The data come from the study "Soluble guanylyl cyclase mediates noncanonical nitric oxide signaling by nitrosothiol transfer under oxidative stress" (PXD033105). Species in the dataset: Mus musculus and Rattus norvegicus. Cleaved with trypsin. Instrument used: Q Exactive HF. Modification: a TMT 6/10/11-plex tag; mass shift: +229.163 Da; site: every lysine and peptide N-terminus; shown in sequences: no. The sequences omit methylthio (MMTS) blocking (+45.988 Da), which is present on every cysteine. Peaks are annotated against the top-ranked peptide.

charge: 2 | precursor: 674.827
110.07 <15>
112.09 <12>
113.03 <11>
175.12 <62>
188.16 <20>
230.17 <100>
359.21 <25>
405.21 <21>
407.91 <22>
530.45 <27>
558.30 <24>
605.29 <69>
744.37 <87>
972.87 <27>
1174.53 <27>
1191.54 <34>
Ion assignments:
intact tag: 230.17
b5: 744.37
y5: 605.29
y1: 175.12
b9: 1174.53
b1: 359.21
b3: 558.30
y3: 405.21
immonium R-NH3: 112.09
Plausible peptides:
* EAQADAETER | 0.99
Molecular formula: C51[13C]4H90N15[15N]O23
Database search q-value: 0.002
Protein's organism: Rattus norvegicus
Stretches of unproven order: A2-Q3, A4-D5, A6-E7, T8-E9